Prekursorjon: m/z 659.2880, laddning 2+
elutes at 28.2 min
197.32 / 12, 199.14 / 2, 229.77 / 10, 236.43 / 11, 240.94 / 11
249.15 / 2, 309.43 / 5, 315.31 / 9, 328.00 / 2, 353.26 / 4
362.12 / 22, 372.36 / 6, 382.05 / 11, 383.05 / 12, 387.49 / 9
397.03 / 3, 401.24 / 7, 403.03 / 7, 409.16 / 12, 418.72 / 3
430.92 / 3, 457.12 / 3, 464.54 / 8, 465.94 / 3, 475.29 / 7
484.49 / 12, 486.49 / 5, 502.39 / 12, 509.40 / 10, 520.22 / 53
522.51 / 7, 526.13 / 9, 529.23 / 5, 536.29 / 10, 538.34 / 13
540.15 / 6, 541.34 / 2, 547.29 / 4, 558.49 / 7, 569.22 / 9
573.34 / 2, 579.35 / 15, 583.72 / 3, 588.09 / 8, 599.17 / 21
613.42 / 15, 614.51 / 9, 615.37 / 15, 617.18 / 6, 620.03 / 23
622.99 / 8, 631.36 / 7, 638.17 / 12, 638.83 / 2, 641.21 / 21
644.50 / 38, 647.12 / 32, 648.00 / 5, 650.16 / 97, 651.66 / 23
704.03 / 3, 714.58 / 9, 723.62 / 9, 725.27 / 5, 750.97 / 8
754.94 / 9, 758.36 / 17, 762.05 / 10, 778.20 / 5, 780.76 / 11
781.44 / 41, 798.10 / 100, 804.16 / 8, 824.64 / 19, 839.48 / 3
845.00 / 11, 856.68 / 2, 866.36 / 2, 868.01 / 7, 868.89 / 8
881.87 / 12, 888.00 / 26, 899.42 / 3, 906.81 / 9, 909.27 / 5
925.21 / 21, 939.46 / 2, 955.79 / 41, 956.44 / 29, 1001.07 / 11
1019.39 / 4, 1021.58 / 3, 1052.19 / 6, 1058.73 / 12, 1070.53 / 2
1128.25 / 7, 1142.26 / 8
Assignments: 409.16 = y_3 +QM(ox)D; 538.34 = y_4 +E; 798.10 = y_6 +PY; 899.42 = y_7 +T; 956.44 = y_8 +G; 249.15 = b_2 +TF; 362.12 = b_3 +I; 520.22 = b_5 +GT; 617.18 = b_6 +P; 401.24 = b_4-H2O; 502.39 = b_5-H2O; 599.17 = b_6-H2O; 1019.39 = b_9-H2O; 650.16 = p-H2O²⁺
Peptide matches:
1) TFIGTPYEQM(ox)D [99%]
Modified residues: oxidation on M10
Calculated mass: 1316.5595 Da
Bond coverage: 7 of 10
Organism: Lactiplantibacillus plantarum
Measured neutral mass: 1316.561 Da
Order not fixed by the main ion series: T1-F2, Q9-D11

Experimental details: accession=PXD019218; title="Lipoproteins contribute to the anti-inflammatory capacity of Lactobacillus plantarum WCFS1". The sample was obtained from Lactiplantibacillus plantarum WCFS1. Digestion was done with trypsin. The instrument in this experiment was LTQ Orbitrap; ions were fragmented by CID. Low-resolution MS/MS; allow 0.5 m/z on fragment masses.